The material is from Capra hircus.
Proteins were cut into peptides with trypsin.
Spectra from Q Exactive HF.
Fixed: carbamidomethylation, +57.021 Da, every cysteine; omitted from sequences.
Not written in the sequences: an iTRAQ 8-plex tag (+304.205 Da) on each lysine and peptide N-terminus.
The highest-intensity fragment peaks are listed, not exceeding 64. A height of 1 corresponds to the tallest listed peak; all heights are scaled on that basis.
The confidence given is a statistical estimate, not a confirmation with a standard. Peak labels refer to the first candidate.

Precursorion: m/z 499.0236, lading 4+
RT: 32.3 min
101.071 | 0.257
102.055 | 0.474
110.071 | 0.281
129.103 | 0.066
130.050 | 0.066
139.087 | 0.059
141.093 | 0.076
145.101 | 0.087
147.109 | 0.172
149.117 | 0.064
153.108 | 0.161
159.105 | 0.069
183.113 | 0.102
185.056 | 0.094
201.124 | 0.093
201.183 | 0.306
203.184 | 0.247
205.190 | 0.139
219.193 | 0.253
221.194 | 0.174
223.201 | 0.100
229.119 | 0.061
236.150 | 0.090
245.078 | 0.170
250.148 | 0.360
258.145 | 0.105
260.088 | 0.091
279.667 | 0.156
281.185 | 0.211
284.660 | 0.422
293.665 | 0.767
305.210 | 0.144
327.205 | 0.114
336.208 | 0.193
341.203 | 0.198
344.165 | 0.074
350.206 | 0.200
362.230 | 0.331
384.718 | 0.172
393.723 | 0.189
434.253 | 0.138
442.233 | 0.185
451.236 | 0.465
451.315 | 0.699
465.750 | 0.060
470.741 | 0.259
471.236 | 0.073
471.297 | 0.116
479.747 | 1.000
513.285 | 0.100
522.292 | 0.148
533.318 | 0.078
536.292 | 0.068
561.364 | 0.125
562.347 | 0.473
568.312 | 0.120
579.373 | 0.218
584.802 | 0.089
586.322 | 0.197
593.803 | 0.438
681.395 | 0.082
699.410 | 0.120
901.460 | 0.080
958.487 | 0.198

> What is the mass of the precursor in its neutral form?
Neutral mass: 1992.065 Da; formula: (m/z − 1.00728) × 4.

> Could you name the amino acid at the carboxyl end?
Lysine, i.e. K.

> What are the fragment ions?
451.315 is y1, 579.373 is y2, 362.230 is b1, 250.148 is b2^2, 586.322 is b3, 293.665 is b3^2, 699.410 is b4, 350.206 is b4^2, 393.723 is b5^2, 901.460 is b6, 451.236 is b6^2, 958.487 is b7, 479.747 is b7^2, 536.292 is b8^2, 593.803 is b9^2, 561.364 is y2-18, 562.347 is y2-17, 568.312 is b3-18, 284.660 is b3-18^2, 681.395 is b4-18, 341.203 is b4-18^2, 384.718 is b5-18^2, 442.233 is b6-18^2, 470.741 is b7-18^2, 584.802 is b9-18^2, 471.297 is a2, 183.113 is internal SL-18, 201.124 is internal SL, 229.119 is internal LD, 245.078 is internal DE, 260.088 is internal SDG, 101.071 is immonium Q, 102.055 is immonium E, 110.071 is immonium H, 305.210 is tag ion

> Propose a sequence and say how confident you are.
GHSLSDGLDEVQK
How sure: 99%

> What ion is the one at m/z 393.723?
m/z 393.723 is assigned as b5^2, that is, the first 5 residues (GHSLS), charge 2+.

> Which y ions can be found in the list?
y1 and y2.